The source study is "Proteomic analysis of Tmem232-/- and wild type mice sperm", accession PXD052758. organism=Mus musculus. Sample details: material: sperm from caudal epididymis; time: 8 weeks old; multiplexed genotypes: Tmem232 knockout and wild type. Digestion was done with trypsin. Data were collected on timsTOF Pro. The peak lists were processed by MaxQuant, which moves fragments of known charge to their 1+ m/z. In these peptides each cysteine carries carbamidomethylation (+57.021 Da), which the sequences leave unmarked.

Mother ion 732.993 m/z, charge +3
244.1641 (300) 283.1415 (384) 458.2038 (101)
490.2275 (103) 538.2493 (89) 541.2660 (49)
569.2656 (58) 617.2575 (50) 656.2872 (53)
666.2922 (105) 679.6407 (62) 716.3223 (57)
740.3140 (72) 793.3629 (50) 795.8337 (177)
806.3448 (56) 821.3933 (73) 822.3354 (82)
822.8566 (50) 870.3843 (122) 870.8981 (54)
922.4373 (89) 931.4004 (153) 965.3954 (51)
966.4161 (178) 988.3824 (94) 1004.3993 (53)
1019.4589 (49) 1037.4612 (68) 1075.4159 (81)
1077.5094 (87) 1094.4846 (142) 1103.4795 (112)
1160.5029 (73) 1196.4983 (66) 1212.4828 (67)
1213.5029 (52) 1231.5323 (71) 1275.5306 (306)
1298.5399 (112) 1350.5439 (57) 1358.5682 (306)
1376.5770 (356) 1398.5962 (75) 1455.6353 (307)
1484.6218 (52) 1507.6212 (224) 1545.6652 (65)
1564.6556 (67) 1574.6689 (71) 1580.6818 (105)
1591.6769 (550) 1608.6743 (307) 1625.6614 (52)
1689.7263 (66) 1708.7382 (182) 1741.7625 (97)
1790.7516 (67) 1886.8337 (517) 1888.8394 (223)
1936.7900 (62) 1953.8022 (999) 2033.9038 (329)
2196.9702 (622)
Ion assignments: 244.1641 (y2 +PK), 490.2275 (y4 +MD), 821.3933 (y7 +MTV), 922.4373 (y8 +T), 1037.4612 (y9 +D), 1094.4846 (y10 +G), 1231.5323 (y11 +H), 1455.6353 (y13 +HS), 870.3843 (y15++ +FH), 1886.8337 (y16 +F), 2033.9038 (y17 +F), 458.2038 (b3 +YFF), 966.4161 (b7), 1103.4795 (b8 +H), 1160.5029 (b9 +G), 1275.5306 (b10 +D), 1376.5770 (b11 +T), 1507.6212 (b12 +M), 1608.6743 (b13 +T), 1953.8022 (b16 +VMD), 1019.4589 (y9-H2O), 1574.6689 (y14-H2O), 1358.5682 (b11-H2O), 795.8337 (b13-H2O++), 1689.7263 (b14-H2O), 283.1415 (a2), 1580.6818 (a13), 2196.9702 (parent)
Putative peptide: YFFFHHSHGDTMTVMDPK
Confidence: 99%
Formula: C101H137N25O27S2 | Monoisotopic mass: 2195.9557 Da | Bonds covered: 13 of 17 | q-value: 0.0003 | Organism: Mus musculus | Precursor neutral mass: 2195.957 Da | Residues whose order the peaks leave open: F4-H5, H6-S7, M15-D16, P17-K18